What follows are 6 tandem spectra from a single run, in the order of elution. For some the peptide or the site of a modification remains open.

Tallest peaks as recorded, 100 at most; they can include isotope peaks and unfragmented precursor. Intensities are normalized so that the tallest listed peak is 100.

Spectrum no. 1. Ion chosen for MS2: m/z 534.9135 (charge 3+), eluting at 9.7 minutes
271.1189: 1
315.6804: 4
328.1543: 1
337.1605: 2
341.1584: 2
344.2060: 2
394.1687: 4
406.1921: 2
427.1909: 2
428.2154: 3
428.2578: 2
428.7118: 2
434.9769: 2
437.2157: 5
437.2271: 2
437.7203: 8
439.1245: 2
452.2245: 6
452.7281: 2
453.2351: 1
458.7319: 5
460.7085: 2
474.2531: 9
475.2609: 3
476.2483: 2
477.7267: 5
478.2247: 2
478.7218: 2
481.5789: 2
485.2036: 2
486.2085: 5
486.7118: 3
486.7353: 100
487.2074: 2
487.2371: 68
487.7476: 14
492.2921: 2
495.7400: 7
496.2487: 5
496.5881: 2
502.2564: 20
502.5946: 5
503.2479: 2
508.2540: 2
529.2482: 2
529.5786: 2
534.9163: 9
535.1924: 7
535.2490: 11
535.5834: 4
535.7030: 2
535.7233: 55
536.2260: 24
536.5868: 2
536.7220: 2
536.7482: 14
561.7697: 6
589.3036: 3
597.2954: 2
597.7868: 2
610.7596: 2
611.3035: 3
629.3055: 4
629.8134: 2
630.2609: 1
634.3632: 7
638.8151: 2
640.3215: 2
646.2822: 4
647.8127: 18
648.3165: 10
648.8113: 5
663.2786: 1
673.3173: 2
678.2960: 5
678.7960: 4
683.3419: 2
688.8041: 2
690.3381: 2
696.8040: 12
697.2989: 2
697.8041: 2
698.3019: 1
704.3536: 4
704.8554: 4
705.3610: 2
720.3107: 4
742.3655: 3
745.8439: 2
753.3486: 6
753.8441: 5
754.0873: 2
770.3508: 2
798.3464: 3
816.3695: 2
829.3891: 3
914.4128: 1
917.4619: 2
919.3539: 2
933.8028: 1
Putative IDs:
1. PLTAHS(+79.97)PHAHPETK 99%
Chemical formula: C67H104N21O23P | Monoisotopic mass: 1601.7352 Da | Precursor error: -10.3 ppm | Share of listed intensity explained: 26% | Backbone bonds with an ion: 8 of 13
Peak identities: 458.73 [y8(2+)] | 474.25 [y4] | 475.26 [y4 13C] | 502.26 [p-H3PO4(3+)] | 502.59 [p-H3PO4(3+) 13C] | 529.25 [p-NH3(3+)] | 529.58 [p-NH3(3+) 13C] | 534.92 [p(3+)] | 535.25 [p(3+) 13C] | 535.58 [p(3+) 13C2] | 561.77 [y10-H3PO4(2+)] | 589.30 [b6-H3PO4] | 597.30 [y11-H3PO4(2+)] | 610.76 [y10(2+)] | 611.30 [y5] | 629.31 [b12-H3PO4(2+)] | 646.28 [y11(2+)] | 647.81 [y12-H3PO4(2+)] | 648.32 [y12-H3PO4(2+) 13C] | 678.30 [b12(2+)] | 678.80 [b12(2+) 13C] | 696.80 [y12(2+)] | 704.35 [y13-H3PO4(2+)] | 704.86 [y13-H3PO4(2+) 13C] | 705.36 [y13-H3PO4(2+) 13C2] | 753.35 [y13(2+)] | 753.84 [y13(2+) 13C]

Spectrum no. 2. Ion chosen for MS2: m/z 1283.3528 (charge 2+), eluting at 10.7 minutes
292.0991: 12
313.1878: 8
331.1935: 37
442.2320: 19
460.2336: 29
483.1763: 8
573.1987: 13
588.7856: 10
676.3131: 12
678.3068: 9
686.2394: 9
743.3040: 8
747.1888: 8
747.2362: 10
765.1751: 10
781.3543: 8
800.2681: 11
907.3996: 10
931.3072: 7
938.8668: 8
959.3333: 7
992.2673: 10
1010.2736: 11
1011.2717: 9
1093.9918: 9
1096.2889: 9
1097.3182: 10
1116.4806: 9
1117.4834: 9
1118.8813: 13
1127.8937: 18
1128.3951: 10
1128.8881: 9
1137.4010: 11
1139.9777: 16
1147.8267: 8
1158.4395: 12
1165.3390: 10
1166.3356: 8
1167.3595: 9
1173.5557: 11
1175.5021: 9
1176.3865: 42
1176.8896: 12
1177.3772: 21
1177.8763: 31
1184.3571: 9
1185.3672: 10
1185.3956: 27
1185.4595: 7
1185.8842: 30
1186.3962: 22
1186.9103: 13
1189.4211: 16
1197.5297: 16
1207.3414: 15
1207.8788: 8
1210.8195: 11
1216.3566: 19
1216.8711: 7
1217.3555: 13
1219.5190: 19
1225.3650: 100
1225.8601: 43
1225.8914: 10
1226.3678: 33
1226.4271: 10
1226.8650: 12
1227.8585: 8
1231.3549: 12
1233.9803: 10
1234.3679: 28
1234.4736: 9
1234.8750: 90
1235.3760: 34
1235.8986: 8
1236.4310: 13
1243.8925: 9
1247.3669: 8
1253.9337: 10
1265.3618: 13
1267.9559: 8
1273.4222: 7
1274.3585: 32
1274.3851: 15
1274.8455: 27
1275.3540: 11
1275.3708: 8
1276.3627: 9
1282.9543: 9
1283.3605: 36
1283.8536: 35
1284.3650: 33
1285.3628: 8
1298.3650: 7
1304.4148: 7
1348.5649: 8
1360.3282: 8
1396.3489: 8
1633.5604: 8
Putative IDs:
1. ESEHDSDES(+79.97)S(+79.97)DDDS(+79.97)DSEEPSK 25%
2. ESEHDS(+79.97)DESS(+79.97)DDDS(+79.97)DSEEPSK 20%
3. ESEHDS(+79.97)DES(+79.97)S(+79.97)DDDSDSEEPSK 10%
4. ESEHDS(+79.97)DES(+79.97)SDDDS(+79.97)DSEEPSK 5%
Peak identities, taking the likeliest candidate: 313.19 [y3-H2O] | 331.19 [y3] | 442.23 [y4-H2O] | 460.23 [y4] | 483.18 [b4] | 676.31 [y6] | 747.19 [b12(2+)] | 800.27 [b7] | 1096.29 [b9] | 1165.34 [b10-H3PO4] | 1166.34 [b10-H3PO4 13C] | 1234.37 [p-H3PO4(2+)] | 1274.36 [p-H2O(2+)] | 1360.33 [b11-H2O]

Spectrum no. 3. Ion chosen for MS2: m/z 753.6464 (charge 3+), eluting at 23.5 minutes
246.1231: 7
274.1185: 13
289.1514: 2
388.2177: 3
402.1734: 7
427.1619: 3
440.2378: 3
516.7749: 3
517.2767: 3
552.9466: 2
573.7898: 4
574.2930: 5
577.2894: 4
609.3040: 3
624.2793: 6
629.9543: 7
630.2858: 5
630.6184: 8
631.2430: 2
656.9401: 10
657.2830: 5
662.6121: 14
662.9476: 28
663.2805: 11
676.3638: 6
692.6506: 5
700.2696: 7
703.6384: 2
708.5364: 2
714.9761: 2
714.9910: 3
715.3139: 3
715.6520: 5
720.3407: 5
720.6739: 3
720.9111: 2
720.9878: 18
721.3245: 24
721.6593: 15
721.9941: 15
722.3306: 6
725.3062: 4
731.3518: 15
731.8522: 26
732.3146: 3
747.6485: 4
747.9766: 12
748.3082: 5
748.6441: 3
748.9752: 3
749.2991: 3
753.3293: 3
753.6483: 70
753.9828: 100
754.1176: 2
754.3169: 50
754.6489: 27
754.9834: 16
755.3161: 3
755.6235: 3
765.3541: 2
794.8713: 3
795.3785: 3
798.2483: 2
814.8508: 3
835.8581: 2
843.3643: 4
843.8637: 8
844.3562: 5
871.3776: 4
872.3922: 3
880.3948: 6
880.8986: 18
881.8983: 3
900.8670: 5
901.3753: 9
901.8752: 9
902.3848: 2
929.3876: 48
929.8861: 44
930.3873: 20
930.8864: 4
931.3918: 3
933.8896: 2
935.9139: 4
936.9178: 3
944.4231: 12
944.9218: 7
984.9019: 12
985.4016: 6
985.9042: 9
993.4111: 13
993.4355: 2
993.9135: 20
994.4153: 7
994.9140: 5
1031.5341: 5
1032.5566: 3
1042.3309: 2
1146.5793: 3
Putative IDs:
1. SWQGDGS(+79.97)PM(+15.99)AN(+0.98)GAGAVVHHQR 90%
Chemical formula: C90H136N31O34PS | Monoisotopic mass: 2257.9324 Da | Precursor error: -6.7 ppm | Share of listed intensity explained: 77% | Backbone bonds with an ion: 13 of 20
Peak identities: 246.12 [a2] | 274.12 [b2] | 289.15 [y4(2+)] | 388.22 [y6(2+)] | 402.17 [b3] | 440.24 [y3] | 573.79 [y11(2+)] | 574.29 [y11(2+) 13C] | 577.29 [y4] | 609.30 [y12(2+)] | 631.24 [b6] | 662.61 [y19(3+)] | 662.95 [y19(3+) 13C] | 663.28 [y19(3+) 13C2] | 676.36 [y5] | 700.27 [b7-H3PO4] | 720.99 [p-H3PO4(3+)] | 721.32 [p-H3PO4(3+) 13C] | 721.66 [p-H3PO4(3+) 13C2] | 721.99 [p-H3PO4(3+) 13C3] | 731.35 [y14(2+)] | 732.31 [p-CH4SO(3+)] | 747.65 [p-H2O(3+)] | 747.98 [p-NH3(3+)] | 748.31 [p-NH3(3+) 13C] | 748.64 [p-NH3(3+) 13C2] | 748.98 [p-NH3(3+) 13C3] | 753.65 [p(3+)] | 753.98 [p(3+) 13C] | 754.32 [p(3+) 13C2] | 754.65 [p(3+) 13C3] | 798.25 [b7] | 814.85 [y15(2+)] | 843.36 [y16(2+)] | 880.39 [y18-H3PO4(2+)] | 900.87 [y17(2+)] | 901.38 [y17(2+) 13C] | 901.88 [y17(2+) 13C2] | 902.38 [y17(2+) 13C3] | 929.39 [y18(2+)] | 929.89 [y18(2+) 13C] | 930.39 [y18(2+) 13C2] | 930.89 [y18(2+) 13C3] | 944.42 [y19-H3PO4(2+)] | 944.92 [y19-H3PO4(2+) 13C] | 984.90 [y19-NH3(2+)] | 985.40 [y19-NH3(2+) 13C] | 985.90 [y19-NH3(2+) 13C2] | 993.41 [y19(2+)] | 993.91 [b20-H3PO4(2+)] | 994.42 [b20-H3PO4(2+) 13C] | 994.91 [b20-H3PO4(2+) 13C2] | 1031.53 [y10] | 1042.33 [b9] | 1146.58 [y11]

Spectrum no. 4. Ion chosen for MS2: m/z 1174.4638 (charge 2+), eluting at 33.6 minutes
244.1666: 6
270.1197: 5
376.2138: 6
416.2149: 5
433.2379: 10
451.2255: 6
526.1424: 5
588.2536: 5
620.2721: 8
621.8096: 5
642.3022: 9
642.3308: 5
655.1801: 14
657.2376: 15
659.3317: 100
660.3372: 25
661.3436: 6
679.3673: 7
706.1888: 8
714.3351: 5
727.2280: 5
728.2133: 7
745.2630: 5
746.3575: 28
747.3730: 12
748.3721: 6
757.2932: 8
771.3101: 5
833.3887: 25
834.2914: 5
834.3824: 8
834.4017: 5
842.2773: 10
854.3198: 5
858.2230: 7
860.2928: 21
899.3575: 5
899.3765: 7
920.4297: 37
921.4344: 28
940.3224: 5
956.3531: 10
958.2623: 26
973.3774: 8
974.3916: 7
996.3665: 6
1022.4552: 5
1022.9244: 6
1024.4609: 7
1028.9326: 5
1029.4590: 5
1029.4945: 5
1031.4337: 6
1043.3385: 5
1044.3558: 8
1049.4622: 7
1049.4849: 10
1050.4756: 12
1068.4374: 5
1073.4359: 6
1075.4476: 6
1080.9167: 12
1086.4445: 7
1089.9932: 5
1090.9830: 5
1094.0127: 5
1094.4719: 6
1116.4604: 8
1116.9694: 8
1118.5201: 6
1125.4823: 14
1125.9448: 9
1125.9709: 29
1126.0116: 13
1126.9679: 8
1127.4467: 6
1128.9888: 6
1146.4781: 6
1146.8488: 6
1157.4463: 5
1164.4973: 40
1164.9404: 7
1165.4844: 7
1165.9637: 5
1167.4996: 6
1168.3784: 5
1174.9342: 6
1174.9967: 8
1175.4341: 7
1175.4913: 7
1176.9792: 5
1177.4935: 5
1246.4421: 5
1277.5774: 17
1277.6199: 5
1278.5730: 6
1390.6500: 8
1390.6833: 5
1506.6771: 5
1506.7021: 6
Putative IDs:
1. T(+79.97)SQESDDDILDESSSPEGTQK 35%
2. TSQES(+79.97)DDDILDESSSPEGTQK 35%
3. TS(+79.97)QESDDDILDESSSPEGTQK 25%
Peak identities, taking the likeliest candidate: 376.21 [y3] | 416.21 [y4-NH3] | 433.24 [y4] | 526.14 [b4] | 642.30 [y6-NH3] | 659.33 [y6] | 660.34 [y6 13C] | 661.34 [y6 13C2] | 728.21 [b6] | 745.26 [b7-H3PO4] | 746.36 [y7] | 833.39 [y8] | 860.29 [b8-H3PO4] | 920.43 [y9] | 921.43 [y9 13C] | 958.26 [b8] | 973.38 [b9-H3PO4] | 1031.43 [y19-H2O(2+)] | 1049.48 [y10] | 1075.45 [y20-NH3(2+)] | 1086.44 [b10-H3PO4] | 1125.48 [p-H3PO4(2+)] | 1146.48 [y11-H2O] | 1164.50 [y11] | 1165.48 [p-H2O(2+)] | 1165.96 [p-NH3(2+)] | 1277.58 [y12] | 1278.57 [y12 13C] | 1390.68 [y13]

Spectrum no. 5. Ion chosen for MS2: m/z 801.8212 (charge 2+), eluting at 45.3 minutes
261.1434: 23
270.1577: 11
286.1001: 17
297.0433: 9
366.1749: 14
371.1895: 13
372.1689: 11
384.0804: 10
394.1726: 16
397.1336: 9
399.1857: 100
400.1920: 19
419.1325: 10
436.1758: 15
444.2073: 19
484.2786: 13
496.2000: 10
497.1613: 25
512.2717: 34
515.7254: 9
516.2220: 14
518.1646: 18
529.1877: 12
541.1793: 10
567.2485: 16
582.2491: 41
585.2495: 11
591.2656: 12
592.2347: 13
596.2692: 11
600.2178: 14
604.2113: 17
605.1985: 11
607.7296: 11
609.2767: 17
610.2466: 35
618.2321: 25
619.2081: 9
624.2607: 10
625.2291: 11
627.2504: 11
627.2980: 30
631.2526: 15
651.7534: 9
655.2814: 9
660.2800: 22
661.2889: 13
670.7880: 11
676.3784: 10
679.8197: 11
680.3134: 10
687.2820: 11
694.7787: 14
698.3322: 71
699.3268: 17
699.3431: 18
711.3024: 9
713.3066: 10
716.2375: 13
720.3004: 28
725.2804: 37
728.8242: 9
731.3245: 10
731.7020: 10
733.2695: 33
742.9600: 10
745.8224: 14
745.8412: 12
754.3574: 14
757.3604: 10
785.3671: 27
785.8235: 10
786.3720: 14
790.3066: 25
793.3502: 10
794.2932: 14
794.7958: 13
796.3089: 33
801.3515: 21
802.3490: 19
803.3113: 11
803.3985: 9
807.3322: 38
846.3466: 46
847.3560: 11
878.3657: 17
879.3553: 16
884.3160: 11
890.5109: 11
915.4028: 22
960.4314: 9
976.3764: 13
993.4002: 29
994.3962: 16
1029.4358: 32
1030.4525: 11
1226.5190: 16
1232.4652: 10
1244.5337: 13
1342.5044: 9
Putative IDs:
1. S(+79.97)ESLIDASEDSQLE 55%
2. SES(+79.97)LIDASEDSQLE 40%
Peak identities, taking the likeliest candidate: 261.14 [y2] | 286.10 [b3-H3PO4] | 297.04 [b2] | 371.19 [y3-H2O] | 372.17 [y3-NH3] | 384.08 [b3] | 399.19 [b4-H3PO4] | 400.19 [b4-H3PO4 13C] | 444.21 [internal DSQL] | 497.16 [b4] | 512.27 [b5-H3PO4] | 582.25 [a5] | 591.27 [y5] | 592.23 [b5-H2O] | 610.25 [b5] | 627.30 [b6-H3PO4] | 698.33 [b7-H3PO4] | 720.30 [y6] | 725.28 [b6] | 785.37 [b8-H3PO4] | 786.37 [b8-H3PO4 13C] | 790.31 [y7-NH3] | 796.31 [b7] | 807.33 [y7] | 878.37 [y8] | 976.38 [y9-NH3] | 993.40 [y9] | 994.40 [y9 13C] | 1029.44 [b10-H3PO4] | 1244.53 [b12-H3PO4] | 1342.50 [b12]

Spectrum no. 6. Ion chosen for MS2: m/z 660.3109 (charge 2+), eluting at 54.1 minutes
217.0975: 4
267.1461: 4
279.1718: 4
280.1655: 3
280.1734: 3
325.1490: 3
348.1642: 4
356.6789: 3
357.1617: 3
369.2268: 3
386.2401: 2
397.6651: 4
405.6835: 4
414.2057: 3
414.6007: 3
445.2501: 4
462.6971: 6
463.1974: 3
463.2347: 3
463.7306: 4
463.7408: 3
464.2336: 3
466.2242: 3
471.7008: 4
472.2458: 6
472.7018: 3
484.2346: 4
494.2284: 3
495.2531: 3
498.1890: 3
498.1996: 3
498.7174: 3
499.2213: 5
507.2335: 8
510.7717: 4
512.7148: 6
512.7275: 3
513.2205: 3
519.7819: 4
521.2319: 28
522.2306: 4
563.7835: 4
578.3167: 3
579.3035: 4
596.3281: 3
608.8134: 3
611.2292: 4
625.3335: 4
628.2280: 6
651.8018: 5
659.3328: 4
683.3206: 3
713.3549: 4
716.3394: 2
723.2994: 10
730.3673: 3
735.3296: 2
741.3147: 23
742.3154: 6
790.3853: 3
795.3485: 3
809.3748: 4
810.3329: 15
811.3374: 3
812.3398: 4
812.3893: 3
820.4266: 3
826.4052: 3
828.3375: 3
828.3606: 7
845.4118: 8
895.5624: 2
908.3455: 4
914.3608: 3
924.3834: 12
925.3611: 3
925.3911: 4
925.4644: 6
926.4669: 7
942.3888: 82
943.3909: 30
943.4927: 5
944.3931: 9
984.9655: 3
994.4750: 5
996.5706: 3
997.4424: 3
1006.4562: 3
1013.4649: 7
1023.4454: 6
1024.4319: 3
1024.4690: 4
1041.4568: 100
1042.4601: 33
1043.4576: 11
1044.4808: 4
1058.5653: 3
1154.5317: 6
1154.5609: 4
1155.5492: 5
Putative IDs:
1. KSS(+79.97)TGSISNVLF 35%
2. KS(+79.97)STGSISNVLF 25%
3. KSST(+79.97)GSISNVLF 20%
4. KSSTGS(+79.97)ISNVLF 10%
Peak identities, taking the likeliest candidate: 279.17 [y2] | 462.70 [b9-H2O(2+)] | 463.20 [b9-H2O(2+) 13C] | 471.70 [b9(2+)] | 472.25 [b10-H3PO4(2+)] | 512.71 [b10-NH3(2+)] | 513.22 [b10-NH3(2+) 13C] | 521.23 [b10(2+)] | 579.30 [y5] | 628.23 [b6] | 651.80 [p-NH3(2+)] | 723.30 [b7-H2O] | 730.37 [b8-H3PO4] | 741.31 [b7] | 742.32 [b7 13C] | 810.33 [b8-H2O] | 811.34 [b8-H2O 13C] | 828.36 [b8] | 924.38 [b9-H2O] | 925.36 [b9-NH3] | 925.39 [b9-H2O 13C] | 942.39 [b9] | 943.39 [b9 13C] | 943.49 [b10-H3PO4] | 944.39 [b9 13C2] | 1013.46 [a10] | 1023.45 [b10-H2O] | 1024.43 [b10-NH3] | 1041.46 [b10] | 1042.46 [b10 13C] | 1043.46 [b10 13C2] | 1154.53 [b11]

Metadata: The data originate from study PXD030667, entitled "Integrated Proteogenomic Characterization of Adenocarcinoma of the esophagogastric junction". The material is from Homo sapiens. Protein cleavage by trypsin. Data acquired on autoflex.